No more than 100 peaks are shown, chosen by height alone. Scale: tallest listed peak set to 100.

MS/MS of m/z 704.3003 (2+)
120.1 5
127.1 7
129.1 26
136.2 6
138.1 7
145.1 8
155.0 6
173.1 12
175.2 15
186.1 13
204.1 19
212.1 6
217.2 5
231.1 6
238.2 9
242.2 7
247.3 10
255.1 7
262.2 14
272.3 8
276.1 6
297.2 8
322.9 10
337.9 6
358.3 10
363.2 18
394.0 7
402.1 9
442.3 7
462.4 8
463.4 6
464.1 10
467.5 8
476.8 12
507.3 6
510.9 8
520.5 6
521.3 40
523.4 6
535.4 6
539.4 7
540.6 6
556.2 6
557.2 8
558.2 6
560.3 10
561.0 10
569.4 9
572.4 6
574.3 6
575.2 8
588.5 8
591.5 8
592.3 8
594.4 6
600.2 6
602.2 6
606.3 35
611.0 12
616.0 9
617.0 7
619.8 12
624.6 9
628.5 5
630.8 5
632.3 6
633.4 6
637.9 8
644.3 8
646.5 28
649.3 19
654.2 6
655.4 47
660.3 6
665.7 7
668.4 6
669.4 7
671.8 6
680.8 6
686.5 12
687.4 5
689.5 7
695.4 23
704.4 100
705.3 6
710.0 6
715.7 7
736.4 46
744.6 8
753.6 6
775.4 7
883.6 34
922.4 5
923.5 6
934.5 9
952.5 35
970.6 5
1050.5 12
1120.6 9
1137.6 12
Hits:
- ATGQS[Phospho]FSQGTTSR, probability 99%
Modified residues: phosphorylation on S5; Chemical formula: C53H87N18O25P; Calculated monoisotopic mass: 1406.5827 Da; Precursor mass error: +2.3 ppm; Share of listed intensity explained: 34%; Order not shown by the fragments: A1-T2, G3-Q4
Explained peaks: 120.1 [imm. F] | 145.1 [a2] | 173.1 [b2] | 175.2 [y1] | 212.1 [b3-H2O] | 262.2 [y2] | 358.3 [b4] | 363.2 [y3] | 442.3 [y8++] | 464.1 [y4] | 521.3 [y5] | 574.3 [b6-H3PO4] | 632.3 [y6-NH3] | 649.3 [y6] | 655.4 [precursor-H3PO4++] | 695.4 [precursor-H2O++] | 736.4 [y7] | 883.6 [y8] | 952.5 [y9-H3PO4] | 1050.5 [y9] | 1137.6 [y11-H3PO4]

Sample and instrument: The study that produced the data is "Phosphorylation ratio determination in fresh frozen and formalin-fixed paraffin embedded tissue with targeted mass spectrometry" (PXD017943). The sample comes from Homo sapiens. Source instrument: Orbitrap Fusion Lumos. Expect fragment mass errors of up to 0.5 m/z.